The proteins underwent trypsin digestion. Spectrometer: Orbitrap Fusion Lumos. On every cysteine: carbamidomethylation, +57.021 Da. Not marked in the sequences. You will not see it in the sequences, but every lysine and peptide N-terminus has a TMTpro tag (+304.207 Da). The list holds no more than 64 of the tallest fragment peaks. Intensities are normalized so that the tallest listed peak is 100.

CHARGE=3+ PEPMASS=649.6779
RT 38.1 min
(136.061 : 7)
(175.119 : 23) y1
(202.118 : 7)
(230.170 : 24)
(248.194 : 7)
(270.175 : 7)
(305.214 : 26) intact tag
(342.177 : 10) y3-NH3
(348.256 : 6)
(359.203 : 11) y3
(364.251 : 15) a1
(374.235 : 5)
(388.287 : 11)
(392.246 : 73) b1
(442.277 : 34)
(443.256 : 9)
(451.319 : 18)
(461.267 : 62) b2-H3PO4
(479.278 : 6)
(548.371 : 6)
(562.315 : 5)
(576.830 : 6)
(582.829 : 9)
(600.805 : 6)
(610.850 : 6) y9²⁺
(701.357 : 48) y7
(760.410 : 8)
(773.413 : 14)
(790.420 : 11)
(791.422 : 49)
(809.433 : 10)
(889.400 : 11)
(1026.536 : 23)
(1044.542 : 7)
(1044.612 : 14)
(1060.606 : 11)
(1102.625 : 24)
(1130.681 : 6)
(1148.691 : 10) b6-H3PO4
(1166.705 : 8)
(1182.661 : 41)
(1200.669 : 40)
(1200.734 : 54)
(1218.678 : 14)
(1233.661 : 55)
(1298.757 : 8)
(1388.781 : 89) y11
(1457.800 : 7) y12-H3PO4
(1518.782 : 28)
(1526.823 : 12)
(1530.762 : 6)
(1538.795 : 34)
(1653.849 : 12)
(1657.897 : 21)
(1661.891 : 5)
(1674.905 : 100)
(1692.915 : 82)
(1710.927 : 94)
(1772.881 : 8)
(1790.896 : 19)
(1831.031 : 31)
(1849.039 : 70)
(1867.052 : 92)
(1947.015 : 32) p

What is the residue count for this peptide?
Number of residues: 13.

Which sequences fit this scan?
SS[Phospho]PASKPGSTPSR
Probability: 95%
Could also be: none

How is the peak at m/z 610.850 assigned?
The ion y9²⁺ accounts for m/z 610.850: the last 9 residues (SKPGSTPSR), charge 2+.

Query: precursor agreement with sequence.
Theoretical m/z 649.6779; mass error 0.0 ppm.

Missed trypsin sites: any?
No site was missed.